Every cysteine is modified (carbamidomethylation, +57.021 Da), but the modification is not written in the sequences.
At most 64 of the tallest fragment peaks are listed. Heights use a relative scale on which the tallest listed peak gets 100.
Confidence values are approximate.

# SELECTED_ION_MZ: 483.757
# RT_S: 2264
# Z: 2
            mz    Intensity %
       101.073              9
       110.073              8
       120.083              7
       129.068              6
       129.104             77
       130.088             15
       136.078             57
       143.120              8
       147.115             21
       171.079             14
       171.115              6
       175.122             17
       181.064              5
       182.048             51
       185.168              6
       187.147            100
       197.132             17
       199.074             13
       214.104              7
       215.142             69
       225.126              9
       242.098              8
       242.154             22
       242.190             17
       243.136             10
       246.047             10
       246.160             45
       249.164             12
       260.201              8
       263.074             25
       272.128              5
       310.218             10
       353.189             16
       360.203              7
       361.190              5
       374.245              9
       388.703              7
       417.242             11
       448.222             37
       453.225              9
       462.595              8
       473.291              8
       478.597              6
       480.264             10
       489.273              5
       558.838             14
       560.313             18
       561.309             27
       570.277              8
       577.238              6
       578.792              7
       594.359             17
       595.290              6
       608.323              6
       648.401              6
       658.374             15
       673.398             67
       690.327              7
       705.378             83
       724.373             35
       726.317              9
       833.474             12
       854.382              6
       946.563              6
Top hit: EIYLSDAR
Probability correct: 0.99
Modifications: none
Calculated monoisotopic mass: 965.4818 Da
Bonds covered: 6 of 7
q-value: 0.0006
Assignments: 136.078 -> imm. Y, 175.122 -> y1, 215.142 -> a2, 225.126 -> b2-H2O, 243.136 -> b2, 246.160 -> y2, 361.190 -> y3, 448.222 -> y4, 561.309 -> y5, 724.373 -> y6
Likely also present: DM(ox)AGILKPQAAYR (3+, m/z 483.93): 263.074 -> b2, 480.264 -> y4, 608.323 -> y5, 705.378 -> y6, 833.474 -> y7, 946.563 -> y8

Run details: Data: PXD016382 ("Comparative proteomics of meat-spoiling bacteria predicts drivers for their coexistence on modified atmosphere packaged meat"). Sample details: material: bacterial cells; medium: meat simulation medium; time: exponential growth phase. Proteins were proteolysed with trypsin. Acquired on Q Exactive HF-X with HCD.